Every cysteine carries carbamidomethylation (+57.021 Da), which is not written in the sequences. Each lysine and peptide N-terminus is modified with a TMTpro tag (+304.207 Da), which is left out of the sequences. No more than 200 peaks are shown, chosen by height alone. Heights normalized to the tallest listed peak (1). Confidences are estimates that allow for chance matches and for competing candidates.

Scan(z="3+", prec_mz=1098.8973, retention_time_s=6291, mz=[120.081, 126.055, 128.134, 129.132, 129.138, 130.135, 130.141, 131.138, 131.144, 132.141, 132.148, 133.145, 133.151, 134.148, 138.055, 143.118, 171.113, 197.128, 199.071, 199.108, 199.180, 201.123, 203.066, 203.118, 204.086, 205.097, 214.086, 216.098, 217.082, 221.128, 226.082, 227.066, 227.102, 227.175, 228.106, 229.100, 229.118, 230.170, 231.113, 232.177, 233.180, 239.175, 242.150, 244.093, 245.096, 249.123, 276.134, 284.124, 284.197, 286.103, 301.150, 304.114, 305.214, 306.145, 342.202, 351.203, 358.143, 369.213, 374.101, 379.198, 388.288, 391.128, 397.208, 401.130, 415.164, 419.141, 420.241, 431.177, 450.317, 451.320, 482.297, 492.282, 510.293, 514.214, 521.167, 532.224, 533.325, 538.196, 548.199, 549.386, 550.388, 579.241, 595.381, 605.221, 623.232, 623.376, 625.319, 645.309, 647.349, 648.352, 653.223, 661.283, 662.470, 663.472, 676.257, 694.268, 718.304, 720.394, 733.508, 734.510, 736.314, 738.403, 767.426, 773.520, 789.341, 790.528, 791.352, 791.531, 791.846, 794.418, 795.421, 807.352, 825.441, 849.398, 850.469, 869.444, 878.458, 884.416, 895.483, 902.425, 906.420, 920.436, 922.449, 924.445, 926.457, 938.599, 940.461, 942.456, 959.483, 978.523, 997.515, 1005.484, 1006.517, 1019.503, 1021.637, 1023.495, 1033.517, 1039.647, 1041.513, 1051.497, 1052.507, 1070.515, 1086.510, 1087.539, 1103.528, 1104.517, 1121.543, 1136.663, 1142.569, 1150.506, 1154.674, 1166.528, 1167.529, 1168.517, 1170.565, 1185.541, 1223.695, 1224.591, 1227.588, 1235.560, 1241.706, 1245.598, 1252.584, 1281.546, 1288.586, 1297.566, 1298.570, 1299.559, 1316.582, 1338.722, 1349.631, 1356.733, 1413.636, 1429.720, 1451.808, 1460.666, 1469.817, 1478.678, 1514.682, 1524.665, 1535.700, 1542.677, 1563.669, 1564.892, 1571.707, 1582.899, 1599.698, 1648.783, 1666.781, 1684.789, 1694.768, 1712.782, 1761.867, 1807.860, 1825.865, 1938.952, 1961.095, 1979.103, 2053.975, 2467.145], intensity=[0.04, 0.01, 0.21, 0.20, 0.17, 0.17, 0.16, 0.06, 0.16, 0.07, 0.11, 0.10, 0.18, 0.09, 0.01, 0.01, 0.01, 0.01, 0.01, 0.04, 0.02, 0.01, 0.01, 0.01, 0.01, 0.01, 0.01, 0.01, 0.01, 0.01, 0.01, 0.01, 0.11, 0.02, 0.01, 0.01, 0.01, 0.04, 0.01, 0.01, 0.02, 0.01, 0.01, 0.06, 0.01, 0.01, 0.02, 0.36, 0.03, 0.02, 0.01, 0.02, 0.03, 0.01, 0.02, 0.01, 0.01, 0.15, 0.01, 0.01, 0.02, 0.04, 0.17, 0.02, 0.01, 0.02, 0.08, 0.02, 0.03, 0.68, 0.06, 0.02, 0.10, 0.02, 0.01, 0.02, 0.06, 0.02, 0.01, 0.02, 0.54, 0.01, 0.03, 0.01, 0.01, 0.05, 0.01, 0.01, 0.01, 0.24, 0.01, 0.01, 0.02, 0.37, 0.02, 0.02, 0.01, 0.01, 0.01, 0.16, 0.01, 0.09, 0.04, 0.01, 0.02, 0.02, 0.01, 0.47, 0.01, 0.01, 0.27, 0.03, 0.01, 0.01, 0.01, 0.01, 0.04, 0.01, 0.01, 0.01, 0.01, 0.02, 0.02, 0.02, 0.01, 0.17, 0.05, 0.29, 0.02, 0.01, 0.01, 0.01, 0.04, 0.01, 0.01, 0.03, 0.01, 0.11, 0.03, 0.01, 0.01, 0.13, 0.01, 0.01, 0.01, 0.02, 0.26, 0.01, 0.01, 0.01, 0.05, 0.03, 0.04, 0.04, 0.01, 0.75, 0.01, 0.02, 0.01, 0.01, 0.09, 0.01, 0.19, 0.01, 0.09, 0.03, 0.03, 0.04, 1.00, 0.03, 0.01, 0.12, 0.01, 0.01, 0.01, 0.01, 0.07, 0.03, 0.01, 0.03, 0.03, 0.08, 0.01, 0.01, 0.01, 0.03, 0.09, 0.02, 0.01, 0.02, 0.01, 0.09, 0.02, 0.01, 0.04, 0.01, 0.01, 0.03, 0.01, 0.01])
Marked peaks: 451.320 = y1+ +K, 550.388 = y2+ +V, 663.472 = y3+ +L, 734.510 = y4+ +A, 791.531 = y5+ +G, 938.599 = y6+ +F, 1039.647 = y7+ +T, 1154.674 = y8+ +D, 1241.706 = y9+ +S, 1356.733 = y10+ +D, 1469.817 = y11+ +L, 1582.899 = y12+ +L, 1979.103 = y16+, 420.241 = b1+ +D, 533.325 = b2+ +L, 648.352 = b3+ +D, 795.421 = b4+ +F, 942.456 = b5+ +M(+15.99), 1070.515 = b6+ +Q, 1185.541 = b7+ +D, 1316.582 = b8+ +M, 1413.636 = b9+ +P, 1542.677 = b10+ +E, 1599.698 = b11+ +G, 1712.782 = b12+ +L, 1825.865 = b13+ +L, 1938.952 = b14+ +L, 2053.975 = b15+ +D, 1021.637 = y7-H2O+, 1136.663 = y8-H2O+, 1223.695 = y9-H2O+, 1338.722 = y10-H2O+, 1451.808 = y11-H2O+, 1564.892 = y12-H2O+, 1961.095 = y16-H2O+, 1429.720 = y23-NH3++, 878.458 = b5-CH4SO+, 924.445 = b5-H2O+, 1006.517 = b6-CH4SO+, 1121.543 = b7-CH4SO+, 1167.529 = b7-H2O+, 1168.517 = b7-NH3+, 1252.584 = b8-CH4SO+, 1298.570 = b8-H2O+, 1299.559 = b8-NH3+, 1349.631 = b9-CH4SO+, 1478.678 = b10-CH4SO+, 1524.665 = b10-H2O+, 1535.700 = b11-CH4SO+, 1648.783 = b12-CH4SO+, 1694.768 = b12-H2O+, 1761.867 = b13-CH4SO+, 1807.860 = b13-H2O+, 767.426 = a4+, 1288.586 = a8+, 1514.682 = a10+, 1571.707 = a11+, 1684.789 = a12+, 143.118 = int GL-CO, 171.113 = int GL, 199.071 = int DT-H2O, 199.108 = int PE-CO, 199.180 = int LL-CO, 201.123 = int LD-CO, 203.066 = int DS, 205.097 = int FG, 216.098 = int QD-CO, 217.082 = int DT, 221.128 = int TF-CO, 227.102 = int PE, 227.175 = int LL, 229.100 = int MP, 229.118 = int LD, 231.113 = int TF-H2O, 242.150 = int GAL, 244.093 = int QD, 249.123 = int TF, 276.134 = int FGA, 284.124 = int PEG, 284.197 = int GLL, 286.103 = int SDT-H2O, 304.114 = int SDT, 306.145 = int TFG, 342.202 = int LLD, 358.143 = int MPE, 391.128 = int M(+15.99)QD, 397.208 = int PEGL, 415.164 = int MPEG, 419.141 = int DSDT, 431.177 = int LDSD, 510.293 = int PEGLL, 538.196 = int DFM(+15.99)Q, 623.376 = int PEGLLL, 120.081 = F immonium, 305.214 = tag ion, 128.134 = reporter, 129.132 = reporter, 129.138 = reporter, 130.135 = reporter, 130.141 = reporter, 131.138 = reporter, 131.144 = reporter, 132.141 = reporter, 132.148 = reporter, 133.145 = reporter, 133.151 = reporter, 134.148 = reporter, 228.106 = int PE M+1, 245.096 = int QD M+1
Possible peptides:
  DLDFM(+15.99)QDMPEGLLLDSDTFGALVK [99%]
PTMs: oxidation on M5
Formula: C134[13C]14H234N28[15N]4O47S2
Mass error: +0.1 ppm
Matched intensity: 87%
Bonds covered: 23 of 23
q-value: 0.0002
Protein's organism: Rattus norvegicus
Measured neutral mass: 3293.670 Da

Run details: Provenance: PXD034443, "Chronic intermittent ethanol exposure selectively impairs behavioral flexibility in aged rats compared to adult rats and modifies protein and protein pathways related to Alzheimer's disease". The biological material was derived from Rattus norvegicus. Experimental condition: material: hippocampus; time: aged (70 weeks old at start); tmt mix: ethanol gavage and water gavage rats; fraction: 23. The protease used was trypsin. MS/MS acquired on Q Exactive HF.